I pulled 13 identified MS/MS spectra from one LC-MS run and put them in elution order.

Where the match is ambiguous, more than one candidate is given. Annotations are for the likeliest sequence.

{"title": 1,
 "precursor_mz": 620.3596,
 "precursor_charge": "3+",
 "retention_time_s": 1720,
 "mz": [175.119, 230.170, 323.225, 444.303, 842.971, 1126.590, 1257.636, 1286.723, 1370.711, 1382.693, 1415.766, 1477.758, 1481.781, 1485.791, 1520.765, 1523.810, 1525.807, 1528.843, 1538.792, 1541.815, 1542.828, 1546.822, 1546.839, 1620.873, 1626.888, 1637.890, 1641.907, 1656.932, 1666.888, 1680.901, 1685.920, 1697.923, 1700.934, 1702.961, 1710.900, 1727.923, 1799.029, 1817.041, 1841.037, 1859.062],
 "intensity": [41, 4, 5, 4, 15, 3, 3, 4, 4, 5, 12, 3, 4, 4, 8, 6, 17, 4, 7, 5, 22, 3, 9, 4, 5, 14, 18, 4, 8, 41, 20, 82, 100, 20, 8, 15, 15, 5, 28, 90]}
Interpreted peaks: 1859.062: p; 175.119: y1; 842.971: b8^2; 1415.766: b6; 1528.843: b7; 1286.723: b5; 444.303: y3
First choice: (+304.21)-QK(+304.21)YEEEIRR
Probability: 90%

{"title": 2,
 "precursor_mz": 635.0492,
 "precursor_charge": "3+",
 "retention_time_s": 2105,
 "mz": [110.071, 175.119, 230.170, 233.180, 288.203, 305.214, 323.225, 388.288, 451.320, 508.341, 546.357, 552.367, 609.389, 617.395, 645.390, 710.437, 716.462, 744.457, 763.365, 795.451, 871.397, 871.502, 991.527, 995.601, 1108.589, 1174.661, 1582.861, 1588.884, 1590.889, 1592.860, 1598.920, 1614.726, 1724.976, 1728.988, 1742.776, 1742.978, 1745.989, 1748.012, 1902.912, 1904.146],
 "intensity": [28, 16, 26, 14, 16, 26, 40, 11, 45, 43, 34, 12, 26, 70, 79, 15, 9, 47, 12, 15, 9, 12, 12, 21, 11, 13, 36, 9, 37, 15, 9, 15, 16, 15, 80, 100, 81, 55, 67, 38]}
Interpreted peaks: 451.320: y1; 305.214: tag ion; 995.601: b3; 795.451: y4; 552.367: y2
First choice: (+304.21)-K(+304.21)EEINETK(+304.21)
Probability: 90%

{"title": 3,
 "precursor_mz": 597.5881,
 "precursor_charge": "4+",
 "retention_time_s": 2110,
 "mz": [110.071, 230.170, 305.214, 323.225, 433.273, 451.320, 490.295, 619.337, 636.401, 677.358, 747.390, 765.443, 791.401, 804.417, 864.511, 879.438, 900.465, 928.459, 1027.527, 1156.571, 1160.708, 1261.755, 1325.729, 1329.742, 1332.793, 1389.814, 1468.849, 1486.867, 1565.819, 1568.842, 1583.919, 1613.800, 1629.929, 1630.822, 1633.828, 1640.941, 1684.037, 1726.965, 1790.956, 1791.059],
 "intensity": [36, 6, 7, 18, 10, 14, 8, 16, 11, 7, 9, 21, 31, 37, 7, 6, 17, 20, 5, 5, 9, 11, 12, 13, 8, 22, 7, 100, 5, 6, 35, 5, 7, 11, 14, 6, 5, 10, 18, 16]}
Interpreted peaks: 1486.867: y12; 804.417: b5; 1583.919: y13; 1389.814: y11; 619.337: b3; 451.320: y1; 1261.755: y9; 433.273: b1; 747.390: b4; 1160.708: y8; 1332.793: y10; 490.295: b2; 305.214: tag ion; 1468.849: y12-18; 1640.941: y14
First choice: (+304.21)-QGEQGPPGATGNIATRPK(+304.21)
Probability: 99%

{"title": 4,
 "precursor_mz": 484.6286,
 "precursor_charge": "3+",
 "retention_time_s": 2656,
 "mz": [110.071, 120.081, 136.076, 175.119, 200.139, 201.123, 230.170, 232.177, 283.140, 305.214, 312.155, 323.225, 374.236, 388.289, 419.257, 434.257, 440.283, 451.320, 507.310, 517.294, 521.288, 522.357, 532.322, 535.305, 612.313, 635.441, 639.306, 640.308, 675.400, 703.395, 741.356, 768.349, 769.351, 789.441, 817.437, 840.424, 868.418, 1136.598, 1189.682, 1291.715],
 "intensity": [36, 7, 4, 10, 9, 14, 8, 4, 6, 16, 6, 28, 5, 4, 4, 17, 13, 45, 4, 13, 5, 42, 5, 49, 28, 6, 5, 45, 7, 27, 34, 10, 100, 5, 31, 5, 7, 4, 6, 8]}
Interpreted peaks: 535.305: b2; 451.320: y1; 522.357: y2; 817.437: b5; 703.395: b4; 434.257: b1; 305.214: tag ion; 517.294: b2-18; 675.400: a4; 283.140: int. PAN; 635.441: y3; 789.441: a5; 507.310: a2
First choice: (+304.21)-ETPANLAK(+304.21)
Probability: 99%

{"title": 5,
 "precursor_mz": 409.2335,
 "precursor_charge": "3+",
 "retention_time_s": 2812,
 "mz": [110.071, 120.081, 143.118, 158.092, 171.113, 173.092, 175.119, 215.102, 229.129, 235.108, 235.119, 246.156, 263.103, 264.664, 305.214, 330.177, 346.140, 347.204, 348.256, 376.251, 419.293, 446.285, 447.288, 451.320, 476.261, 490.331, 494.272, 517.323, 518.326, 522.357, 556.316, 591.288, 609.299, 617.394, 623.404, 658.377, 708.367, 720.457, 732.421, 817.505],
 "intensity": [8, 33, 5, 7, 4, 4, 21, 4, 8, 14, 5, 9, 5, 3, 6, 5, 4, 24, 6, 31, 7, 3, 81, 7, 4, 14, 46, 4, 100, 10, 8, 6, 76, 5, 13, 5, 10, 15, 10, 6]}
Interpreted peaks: 518.326: b3; 447.288: b2; 609.299: y5; 494.272: y4; 120.081: imm. F; 376.251: b1; 347.204: y3; 175.119: y1; 490.331: a3; 235.108: int. DF-28; 708.367: y6; 732.421: b5; 246.156: y2; 229.129: y2-17; 158.092: y1-17; 419.293: a2; 591.288: y5-18; 348.256: a1; 305.214: tag ion; 330.177: y3-17; 617.394: b4; 263.103: int. DF; 143.118: int. AV-28; 171.113: int. AV; 215.102: int. VD; 173.092: int. TA; 476.261: y4-18
First choice: (+304.21)-AAAVDFTAR
Probability: 99%

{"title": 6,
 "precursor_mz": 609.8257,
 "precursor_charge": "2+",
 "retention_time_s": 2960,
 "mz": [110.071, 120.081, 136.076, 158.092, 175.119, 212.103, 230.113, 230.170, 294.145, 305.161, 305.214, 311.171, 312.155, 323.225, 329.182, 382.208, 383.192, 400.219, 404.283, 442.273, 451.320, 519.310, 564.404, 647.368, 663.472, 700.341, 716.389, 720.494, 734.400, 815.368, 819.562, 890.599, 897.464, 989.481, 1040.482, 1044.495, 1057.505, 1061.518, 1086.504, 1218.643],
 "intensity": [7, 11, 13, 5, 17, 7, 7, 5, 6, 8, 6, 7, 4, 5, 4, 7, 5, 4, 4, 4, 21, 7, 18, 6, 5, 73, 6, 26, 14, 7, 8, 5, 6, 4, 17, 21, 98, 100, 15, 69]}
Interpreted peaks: 700.341: y6; 1218.643: p; 175.119: y1; 734.400: b5; 136.076: imm. Y; 120.081: imm. F; 305.161: y2-17; 815.368: y7; 519.310: b2; 716.389: b5-18; 897.464: b6; 647.368: b4; 305.214: tag ion; 158.092: y1-17; 404.283: b1
First choice: (+304.21)-VDGASYFR
Probability: 99%

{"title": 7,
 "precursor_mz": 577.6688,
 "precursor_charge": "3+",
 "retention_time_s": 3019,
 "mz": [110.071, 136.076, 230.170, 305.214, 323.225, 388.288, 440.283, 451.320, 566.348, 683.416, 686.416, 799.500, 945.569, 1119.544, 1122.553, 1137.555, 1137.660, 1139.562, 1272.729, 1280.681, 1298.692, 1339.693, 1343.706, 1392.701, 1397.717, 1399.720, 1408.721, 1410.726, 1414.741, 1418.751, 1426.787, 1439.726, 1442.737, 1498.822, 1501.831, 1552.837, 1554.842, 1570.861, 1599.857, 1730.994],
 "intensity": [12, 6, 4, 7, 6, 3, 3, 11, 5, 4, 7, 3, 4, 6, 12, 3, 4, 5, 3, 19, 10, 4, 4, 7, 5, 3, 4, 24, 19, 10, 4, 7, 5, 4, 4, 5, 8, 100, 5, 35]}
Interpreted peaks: 1730.994: p; 1280.681: b8; 451.320: y1; 686.416: b3-17; 305.214: tag ion; 136.076: imm. Y; 566.348: y2; 945.569: b5; 799.500: b4-17
First choice: (+304.21)-LRELEGYDK(+304.21)
Probability: 90%

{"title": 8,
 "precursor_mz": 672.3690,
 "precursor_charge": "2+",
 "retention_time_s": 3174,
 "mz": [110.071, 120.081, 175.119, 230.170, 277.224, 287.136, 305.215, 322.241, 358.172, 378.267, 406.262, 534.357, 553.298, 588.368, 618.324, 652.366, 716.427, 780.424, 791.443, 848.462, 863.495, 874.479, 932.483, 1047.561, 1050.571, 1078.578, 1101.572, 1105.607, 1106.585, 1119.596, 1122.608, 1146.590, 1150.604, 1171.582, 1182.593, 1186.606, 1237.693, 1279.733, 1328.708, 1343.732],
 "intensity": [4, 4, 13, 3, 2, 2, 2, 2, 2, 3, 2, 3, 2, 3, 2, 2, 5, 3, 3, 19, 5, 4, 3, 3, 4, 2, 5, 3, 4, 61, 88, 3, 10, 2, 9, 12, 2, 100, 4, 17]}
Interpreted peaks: 1343.732: p; 175.119: y1; 716.427: b4-64; 863.495: b5-64; 120.081: imm. F; 874.479: y7-64; 780.424: b4; 378.267: a1; 791.443: y6; 588.368: b3-64; 406.262: b1; 287.136: y2-17; 652.366: b3; 553.298: b2; 305.215: tag ion
First choice: (+304.21)-TM(+15.99)VQFLER
Probability: 90%

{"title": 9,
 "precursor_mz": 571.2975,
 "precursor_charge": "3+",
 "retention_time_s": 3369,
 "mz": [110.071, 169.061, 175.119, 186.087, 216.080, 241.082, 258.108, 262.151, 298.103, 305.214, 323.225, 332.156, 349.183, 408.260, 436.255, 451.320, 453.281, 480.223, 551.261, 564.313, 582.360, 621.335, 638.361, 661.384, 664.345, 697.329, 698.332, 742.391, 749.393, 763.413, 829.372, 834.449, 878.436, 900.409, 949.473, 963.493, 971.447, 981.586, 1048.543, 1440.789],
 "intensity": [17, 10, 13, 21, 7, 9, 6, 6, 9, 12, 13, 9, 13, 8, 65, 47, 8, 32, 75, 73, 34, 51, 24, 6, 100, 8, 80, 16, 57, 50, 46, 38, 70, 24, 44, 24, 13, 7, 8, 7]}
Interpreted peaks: 664.345: y6; 551.261: y5; 564.313: b2; 878.436: b5; 436.255: b1; 749.393: b4; 621.335: b3; 763.413: y7; 949.473: b6; 834.449: y8; 480.223: y4; 963.493: y9; 186.087: int. QG; 349.183: y3; 175.119: y1; 305.214: tag ion; 332.156: y3-17; 408.260: a1; 1048.543: b7; 258.108: int. QE; 262.151: y2
First choice: (+304.21)-MQGQEAVLAMSSR
Probability: 99%
Another precursor seems to contribute: (+304.21)-YDDMAAC(+57.02)MK(+304.21) (3+), giving 451.320: y1; 582.360: y2; 698.332: b3; 742.391: y3; 829.372: b4; 900.409: b5; 971.447: b6

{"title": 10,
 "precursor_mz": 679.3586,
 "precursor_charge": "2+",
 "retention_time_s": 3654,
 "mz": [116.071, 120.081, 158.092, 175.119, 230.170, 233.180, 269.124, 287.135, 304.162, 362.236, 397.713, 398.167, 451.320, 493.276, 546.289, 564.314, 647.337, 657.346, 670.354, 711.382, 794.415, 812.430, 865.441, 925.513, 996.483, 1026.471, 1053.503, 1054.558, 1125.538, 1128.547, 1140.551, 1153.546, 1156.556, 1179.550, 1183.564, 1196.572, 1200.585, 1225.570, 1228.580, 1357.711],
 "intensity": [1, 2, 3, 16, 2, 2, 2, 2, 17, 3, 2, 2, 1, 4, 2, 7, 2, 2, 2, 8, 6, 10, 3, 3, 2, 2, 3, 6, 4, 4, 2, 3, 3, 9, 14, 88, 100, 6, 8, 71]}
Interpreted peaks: 1357.711: p; 304.162: y2; 175.119: y1; 812.430: b5; 711.382: b4; 564.314: b3; 1054.558: b7; 493.276: b2; 925.513: b6; 865.441: y7; 158.092: y1-17; 362.236: b1; 120.081: imm. F; 996.483: y8; 287.135: y2-17; 647.337: y5; 546.289: y4; 670.354: p-18^2
First choice: (+304.21)-GMAFTLEER
Probability: 99%

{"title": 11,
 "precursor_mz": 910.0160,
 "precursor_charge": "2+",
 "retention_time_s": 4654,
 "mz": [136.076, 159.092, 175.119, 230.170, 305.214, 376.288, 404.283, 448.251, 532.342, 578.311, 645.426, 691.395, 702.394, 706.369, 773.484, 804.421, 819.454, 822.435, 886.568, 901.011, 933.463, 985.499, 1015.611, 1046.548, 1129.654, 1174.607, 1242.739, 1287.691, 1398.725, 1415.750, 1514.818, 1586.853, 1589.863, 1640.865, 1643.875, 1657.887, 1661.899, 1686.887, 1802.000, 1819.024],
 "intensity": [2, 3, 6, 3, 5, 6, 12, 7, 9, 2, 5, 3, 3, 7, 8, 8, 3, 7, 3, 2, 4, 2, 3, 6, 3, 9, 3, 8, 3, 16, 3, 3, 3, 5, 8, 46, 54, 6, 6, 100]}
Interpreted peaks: 1819.024: p; 1415.750: y12; 404.283: b1; 532.342: b2; 1174.607: y10; 804.421: y7; 1287.691: y11; 773.484: b4; 448.251: y4; 1046.548: y9; 175.119: y1; 376.288: a1; 645.426: b3; 305.214: tag ion; 933.463: y8; 1242.739: b8; 1015.611: b6; 1398.725: y12-17; 886.568: b5; 1129.654: b7; 901.011: p-18^2
First choice: (+304.21)-VQIQLENLESSVR
Probability: 99%

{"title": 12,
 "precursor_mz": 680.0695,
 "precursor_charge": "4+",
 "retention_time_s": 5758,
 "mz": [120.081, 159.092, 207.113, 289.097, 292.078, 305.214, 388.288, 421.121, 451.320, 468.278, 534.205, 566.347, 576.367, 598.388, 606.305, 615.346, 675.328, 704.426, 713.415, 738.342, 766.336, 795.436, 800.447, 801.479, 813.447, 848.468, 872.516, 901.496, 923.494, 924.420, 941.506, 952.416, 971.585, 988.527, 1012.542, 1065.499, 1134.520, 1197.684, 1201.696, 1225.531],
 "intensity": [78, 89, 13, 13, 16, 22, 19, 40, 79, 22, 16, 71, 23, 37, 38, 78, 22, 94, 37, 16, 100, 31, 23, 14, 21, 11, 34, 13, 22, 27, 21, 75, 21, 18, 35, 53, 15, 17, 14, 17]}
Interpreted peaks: 766.336: b4; 159.092: imm. W; 451.320: y1; 120.081: imm. F; 952.416: b5; 566.347: y2; 1065.499: b6; 421.121: int. C(+57.02)ME; 606.305: b3; 713.415: y3; 924.420: a5; 800.447: y4; 305.214: tag ion; 988.527: y6; 1225.531: b7; 738.342: a4; 534.205: int. IC(+57.02)ME; 292.078: int. C(+57.02)M; 901.496: y5
First choice: (+304.21)-EGDC(+57.02)WIC(+57.02)MELMSTSFDK(+304.21)
Probability: 99%

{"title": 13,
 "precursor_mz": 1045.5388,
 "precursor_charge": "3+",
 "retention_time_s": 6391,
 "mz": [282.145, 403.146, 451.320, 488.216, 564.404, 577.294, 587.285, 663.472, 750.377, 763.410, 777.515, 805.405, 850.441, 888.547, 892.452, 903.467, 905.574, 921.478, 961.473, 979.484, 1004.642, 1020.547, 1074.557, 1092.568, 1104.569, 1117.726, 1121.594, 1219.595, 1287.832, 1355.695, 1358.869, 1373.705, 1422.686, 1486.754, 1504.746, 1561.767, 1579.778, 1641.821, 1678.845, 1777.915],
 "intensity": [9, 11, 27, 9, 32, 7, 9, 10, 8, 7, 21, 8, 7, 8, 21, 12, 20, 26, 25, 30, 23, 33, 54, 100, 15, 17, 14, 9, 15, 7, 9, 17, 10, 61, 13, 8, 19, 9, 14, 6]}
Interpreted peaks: 1486.754: y13; 1020.547: b7; 921.478: b6; 1104.569: y9; 1121.594: b8; 903.467: b6-18; 403.146: int. TGED; 1422.686: b11; 1219.595: y10; 805.405: y7; 577.294: y5; 850.441: b5; 763.410: b4
First choice: (+304.21)-IQGC(+57.02)SAVTGEDLLPGIDWLLDDISSR
Probability: 90%

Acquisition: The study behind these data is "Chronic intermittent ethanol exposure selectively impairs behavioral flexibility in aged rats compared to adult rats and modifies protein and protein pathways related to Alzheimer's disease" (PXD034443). Source species: Rattus norvegicus. Recorded for this sample: material: hippocampus; time: aged (70 weeks old at start); tmt mix: ethanol gavage and water gavage rats; fraction: 1. The protease here was trypsin. Which instrument? Q Exactive HF.